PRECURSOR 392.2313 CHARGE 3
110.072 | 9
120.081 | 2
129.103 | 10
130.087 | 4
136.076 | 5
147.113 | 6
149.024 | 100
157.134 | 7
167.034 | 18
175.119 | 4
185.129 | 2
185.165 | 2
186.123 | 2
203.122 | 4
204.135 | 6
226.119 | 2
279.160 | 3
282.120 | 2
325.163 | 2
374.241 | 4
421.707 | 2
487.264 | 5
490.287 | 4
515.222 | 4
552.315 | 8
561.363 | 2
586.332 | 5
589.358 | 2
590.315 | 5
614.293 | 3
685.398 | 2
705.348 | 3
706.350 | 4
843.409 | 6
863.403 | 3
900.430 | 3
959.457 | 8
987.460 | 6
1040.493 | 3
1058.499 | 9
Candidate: RPHVVVGTPGR, probability 90%
PTMs: none
Formula: C51H87N19O13
Explained intensity: 11%
Backbone bonds with an ion: 4 of 10
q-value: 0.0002
From protein: Probable eukaryotic initiation factor 4A (Tb10.70.0540, Q38AX7)
Position in protein: 160-170
Measured neutral mass: 1173.672 Da
Order not fixed by the main ion series: R1-V4, G7-G10
Interpreted peaks: {"y1": 175.119, "y5": 487.264, "y6": 586.332, "y7": 685.398, "b4": 490.287, "b5": 589.358, "a5": 561.363, "Imm-H": 110.072}

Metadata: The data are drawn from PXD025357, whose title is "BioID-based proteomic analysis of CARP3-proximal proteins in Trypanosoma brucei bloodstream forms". Species sampled: Trypanosoma brucei. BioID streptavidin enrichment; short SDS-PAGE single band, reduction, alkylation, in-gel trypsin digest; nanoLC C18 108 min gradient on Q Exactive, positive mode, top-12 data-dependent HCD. Sample details: material: cells; time: bloodstream form. Cleavage enzyme: trypsin. Tandem mass spectra were obtained on Q Exactive. The software merged each recognised isotope cluster into one peak at charge 1.